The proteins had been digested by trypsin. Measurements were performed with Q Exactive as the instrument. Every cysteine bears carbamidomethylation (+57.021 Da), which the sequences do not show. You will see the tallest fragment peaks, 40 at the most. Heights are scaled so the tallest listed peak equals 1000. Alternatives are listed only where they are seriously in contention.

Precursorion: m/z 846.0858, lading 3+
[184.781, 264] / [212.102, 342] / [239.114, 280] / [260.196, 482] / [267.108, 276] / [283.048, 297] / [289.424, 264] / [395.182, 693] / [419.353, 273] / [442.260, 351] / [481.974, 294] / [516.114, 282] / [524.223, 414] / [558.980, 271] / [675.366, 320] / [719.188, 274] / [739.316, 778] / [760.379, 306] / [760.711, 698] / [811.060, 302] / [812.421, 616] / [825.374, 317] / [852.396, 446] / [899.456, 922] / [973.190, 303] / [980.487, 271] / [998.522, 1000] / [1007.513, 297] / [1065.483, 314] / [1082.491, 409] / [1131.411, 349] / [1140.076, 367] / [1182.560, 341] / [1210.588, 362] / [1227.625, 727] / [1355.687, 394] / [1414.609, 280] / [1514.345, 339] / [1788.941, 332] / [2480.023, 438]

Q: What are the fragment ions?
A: 239.11 (HE-28 internal) | 260.20 (y2) | 267.11 (HE internal) | 395.18 (b3) | 442.26 (y4-18) | 524.22 (b4) | 675.37 (y6) | 739.32 (b6) | 760.38 (y20(3+)) | 760.71 (y20(3+) iso1) | 812.42 (y7) | 852.40 (b7) | 899.46 (y8) | 998.52 (y9) | 1082.49 (b9) | 1140.08 (y20(2+)) | 1227.63 (y11) | 1355.69 (y12)

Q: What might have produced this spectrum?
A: AWHESQITEVQTQVSHNTEALK
Conf.: 99%
Next best: -